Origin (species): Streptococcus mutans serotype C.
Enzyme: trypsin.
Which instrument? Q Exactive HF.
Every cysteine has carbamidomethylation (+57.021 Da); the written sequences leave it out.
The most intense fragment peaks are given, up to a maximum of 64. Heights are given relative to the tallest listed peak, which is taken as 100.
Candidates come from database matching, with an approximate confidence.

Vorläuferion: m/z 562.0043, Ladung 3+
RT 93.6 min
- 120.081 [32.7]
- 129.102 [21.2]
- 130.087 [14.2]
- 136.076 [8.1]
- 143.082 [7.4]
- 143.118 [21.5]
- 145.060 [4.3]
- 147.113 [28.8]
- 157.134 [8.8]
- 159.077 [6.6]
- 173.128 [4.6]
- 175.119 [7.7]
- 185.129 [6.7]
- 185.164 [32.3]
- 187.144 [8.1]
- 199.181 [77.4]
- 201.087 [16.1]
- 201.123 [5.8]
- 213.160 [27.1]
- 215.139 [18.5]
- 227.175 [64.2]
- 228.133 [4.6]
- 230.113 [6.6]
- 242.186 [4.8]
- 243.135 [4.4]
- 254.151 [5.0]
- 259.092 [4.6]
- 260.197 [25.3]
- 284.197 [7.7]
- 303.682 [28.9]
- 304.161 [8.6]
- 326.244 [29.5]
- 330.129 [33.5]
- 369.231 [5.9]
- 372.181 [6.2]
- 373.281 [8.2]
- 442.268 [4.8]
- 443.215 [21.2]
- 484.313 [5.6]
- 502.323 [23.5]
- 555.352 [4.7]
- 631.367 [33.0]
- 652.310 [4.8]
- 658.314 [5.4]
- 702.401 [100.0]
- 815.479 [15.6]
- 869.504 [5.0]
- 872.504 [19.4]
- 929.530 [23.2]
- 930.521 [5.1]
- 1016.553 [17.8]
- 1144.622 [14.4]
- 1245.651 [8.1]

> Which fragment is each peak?
147.11 y1 +K, 260.20 y2 +I, 373.28 y3 +I, 187.14 y3++, 502.32 y4 +E, 631.37 y5 +E, 702.40 y6 +A, 815.48 y7 +L, 872.50 y8 +G, 929.53 y9 +G, 1016.55 y10 +S, 1144.62 y12 +GA, 227.18 b2 +II, 326.24 b3 +V, 869.50 b10, 129.10 y1-H2O, 130.09 y1-NH3, 242.19 y2-H2O, 484.31 y4-H2O, 199.18 a2, 145.06 internal SG, 157.13 internal LA-CO, 159.08 internal TG, 185.13 internal LA, 185.16 internal IV-CO, 201.09 internal AE, 213.16 internal IV, 215.14 internal IT, 228.13 internal GGL, 230.11 internal TGA, 243.14 internal EI, 259.09 internal EE, 330.13 internal AEE, 443.22 internal LAEE

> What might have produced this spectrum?
IIVITGASGGLAEEIIK (90%)

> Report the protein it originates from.
SDR family oxidoreductase (IGS65_001305, A0AAX1K2Z7), residues 5 to 21.

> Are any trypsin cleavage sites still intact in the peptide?
There are none.